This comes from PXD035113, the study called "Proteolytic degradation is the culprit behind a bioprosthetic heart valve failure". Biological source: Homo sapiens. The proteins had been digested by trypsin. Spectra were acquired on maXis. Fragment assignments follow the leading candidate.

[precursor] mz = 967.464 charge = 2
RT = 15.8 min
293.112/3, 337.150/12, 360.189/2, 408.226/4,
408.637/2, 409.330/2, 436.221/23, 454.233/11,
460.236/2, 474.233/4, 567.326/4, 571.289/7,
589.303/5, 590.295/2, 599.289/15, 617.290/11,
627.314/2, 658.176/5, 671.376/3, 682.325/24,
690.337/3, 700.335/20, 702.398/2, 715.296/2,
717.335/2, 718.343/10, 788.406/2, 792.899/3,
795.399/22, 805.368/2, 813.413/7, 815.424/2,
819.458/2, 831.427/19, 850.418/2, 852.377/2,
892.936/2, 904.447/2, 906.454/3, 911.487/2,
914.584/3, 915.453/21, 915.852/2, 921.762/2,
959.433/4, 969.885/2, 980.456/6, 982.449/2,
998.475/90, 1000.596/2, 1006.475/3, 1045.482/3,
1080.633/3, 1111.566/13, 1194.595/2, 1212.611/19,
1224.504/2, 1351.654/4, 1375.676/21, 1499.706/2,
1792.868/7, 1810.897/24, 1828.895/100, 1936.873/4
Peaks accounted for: 454.233 b4+; 617.290 b5+ +Y; 718.343 b6+ +T; 831.427 b7+ +L; 337.150 b3-H2O+; 436.221 b4-H2O+; 599.289 b5-H2O+; 700.335 b6-H2O+; 813.413 b7-H2O+; 1351.654 b12-H2O+
Proposed sequence: EPQVYTLPPSQEE[Carbamidomethyl]MTK (0.25); or EPQVYTLPPSQE[Carbamidomethyl]EMTK (0.10)
The peaks do not settle the modification site.